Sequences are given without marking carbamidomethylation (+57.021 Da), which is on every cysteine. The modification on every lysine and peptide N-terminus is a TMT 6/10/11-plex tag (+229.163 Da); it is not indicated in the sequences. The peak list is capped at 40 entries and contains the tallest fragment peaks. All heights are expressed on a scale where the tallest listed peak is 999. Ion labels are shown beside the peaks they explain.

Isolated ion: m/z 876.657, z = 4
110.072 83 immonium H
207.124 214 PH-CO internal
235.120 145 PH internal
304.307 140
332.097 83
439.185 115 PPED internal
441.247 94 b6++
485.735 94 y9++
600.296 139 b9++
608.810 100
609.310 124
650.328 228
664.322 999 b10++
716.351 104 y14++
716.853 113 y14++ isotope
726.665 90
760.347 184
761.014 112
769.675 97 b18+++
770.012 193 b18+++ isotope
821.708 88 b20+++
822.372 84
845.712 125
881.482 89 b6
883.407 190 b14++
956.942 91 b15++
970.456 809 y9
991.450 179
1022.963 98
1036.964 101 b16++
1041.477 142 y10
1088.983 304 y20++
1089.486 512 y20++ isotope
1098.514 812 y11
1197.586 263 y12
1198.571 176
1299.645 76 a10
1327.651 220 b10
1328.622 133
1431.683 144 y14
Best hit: RAEASHTCGQPPEDFCPHVGAPGAGPQCQR (90%)
Formula: C142[13C]4H224N47[15N]O47S3
Monoisotopic mass: 3502.5880 Da
Intensity explained: 77%
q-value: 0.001
Order not shown by the fragments: R1-H6, T7-G9, P11-D14, P17-H18, P22-R30

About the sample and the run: The analysed material came from Rattus norvegicus. Conditions of this sample: material: adenohypophysis; multiplexed conditions: negative control and GnRH (gonadorelin) treated. The proteins were cleaved with trypsin. Instrument and fragmentation method: Q Exactive HF, HCD.